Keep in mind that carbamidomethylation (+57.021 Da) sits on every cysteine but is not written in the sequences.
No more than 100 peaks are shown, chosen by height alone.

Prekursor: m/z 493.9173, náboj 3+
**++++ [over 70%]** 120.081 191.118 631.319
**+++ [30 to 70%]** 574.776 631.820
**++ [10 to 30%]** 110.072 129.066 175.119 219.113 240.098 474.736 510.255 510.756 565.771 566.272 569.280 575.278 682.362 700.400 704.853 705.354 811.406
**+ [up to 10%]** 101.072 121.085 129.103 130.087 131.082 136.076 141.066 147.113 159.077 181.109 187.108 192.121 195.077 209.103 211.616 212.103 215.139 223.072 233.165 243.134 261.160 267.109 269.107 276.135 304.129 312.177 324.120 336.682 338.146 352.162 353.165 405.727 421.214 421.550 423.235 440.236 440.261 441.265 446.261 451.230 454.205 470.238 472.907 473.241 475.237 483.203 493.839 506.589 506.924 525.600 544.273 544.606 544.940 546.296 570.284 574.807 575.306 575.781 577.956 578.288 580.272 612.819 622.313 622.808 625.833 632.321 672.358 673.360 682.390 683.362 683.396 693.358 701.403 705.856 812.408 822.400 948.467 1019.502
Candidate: AFLEAHELEQHR 0.99
Mods: none
Formula: C65H98N20O20
Theoretical neutral mass: 1478.7266 Da
Bonds covered: 11 of 11
Species: Homo sapiens
Observed mass: 1478.730 Da
Identified fragments:
101.072  imm Q
110.072  imm H
120.081  imm F
121.085  imm F isotope
175.119  y(1)
181.109  internal AH-28
191.118  a(2)
192.121  a(2) isotope
209.103  internal AH
215.139  internal LE-28
219.113  b(2)
233.165  internal FL-28
243.134  internal LE
261.160  internal FL
267.109  internal HE
276.135  y(4)-18^2
312.177  y(2)
338.146  internal EAH
421.214  y(10)^3
421.550  y(10)^3 isotope
440.236  y(3)
451.230  internal LEAH
470.238  y(11)^3
474.736  y(7)^2
475.237  y(7)^2 isotope
510.255  y(8)^2
510.756  y(8)^2 isotope
565.771  y(9)-18^2
566.272  y(9)-18^2 isotope
569.280  y(4)
570.284  y(4) isotope
574.776  y(9)^2
575.278  y(9)^2 isotope
575.781  y(9)^2 2nd isotope
622.313  y(10)-18^2
631.319  y(10)^2
631.820  y(10)^2 isotope
632.321  y(10)^2 2nd isotope
682.362  y(5)
683.362  y(5) isotope
704.853  y(11)^2
705.354  y(11)^2 isotope
705.856  y(11)^2 2nd isotope
811.406  y(6)
812.408  y(6) isotope
948.467  y(7)
1019.502  y(8)

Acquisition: Origin (species): Homo sapiens. Sample conditions: strain: U2OS; material: cells; method: Q Exactive HF; fraction: F2. The protease here was trypsin. Note that fragmentation was by HCD.